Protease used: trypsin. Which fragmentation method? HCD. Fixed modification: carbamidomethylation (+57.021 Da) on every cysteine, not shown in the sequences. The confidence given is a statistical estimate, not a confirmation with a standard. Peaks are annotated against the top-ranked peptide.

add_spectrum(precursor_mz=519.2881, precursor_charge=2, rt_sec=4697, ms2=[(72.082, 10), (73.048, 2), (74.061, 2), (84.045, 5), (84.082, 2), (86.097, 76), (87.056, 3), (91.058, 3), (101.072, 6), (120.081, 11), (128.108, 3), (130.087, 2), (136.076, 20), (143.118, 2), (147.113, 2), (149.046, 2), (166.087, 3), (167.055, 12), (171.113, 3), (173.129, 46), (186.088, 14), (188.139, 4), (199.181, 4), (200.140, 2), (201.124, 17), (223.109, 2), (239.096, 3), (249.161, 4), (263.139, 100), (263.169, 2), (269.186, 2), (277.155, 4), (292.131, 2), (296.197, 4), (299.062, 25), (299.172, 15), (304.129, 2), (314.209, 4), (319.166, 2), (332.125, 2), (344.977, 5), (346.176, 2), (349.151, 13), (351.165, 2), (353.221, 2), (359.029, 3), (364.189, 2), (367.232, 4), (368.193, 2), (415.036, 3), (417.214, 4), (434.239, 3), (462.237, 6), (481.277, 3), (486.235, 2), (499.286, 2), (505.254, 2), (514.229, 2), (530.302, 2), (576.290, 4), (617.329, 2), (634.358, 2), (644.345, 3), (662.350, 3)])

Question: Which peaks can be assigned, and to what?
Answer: {"166.087": "y1 +F", "263.139": "y2 +P", "201.124": "b2 +SI", "314.209": "b3 +I", "499.286": "b5 +GQ", "662.350": "b6 +Y", "296.197": "b3-H2O", "353.221": "b4-H2O", "481.277": "b5-H2O", "644.345": "b6-H2O", "173.129": "a2", "634.358": "a6", "143.118": "IG-CO internal", "171.113": "IG internal", "186.088": "GQ internal", "249.161": "YL-CO internal", "277.155": "YL internal", "292.131": "QY internal", "299.172": "IGQ internal", "349.151": "GQY internal", "462.237": "IGQY internal", "84.045": "Q-NH3 immonium", "86.097": "L/I immonium", "101.072": "Q immonium", "120.081": "F immonium", "136.076": "Y immonium"}

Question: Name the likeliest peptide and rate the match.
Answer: SIIGQYLPF
ID confidence: very strong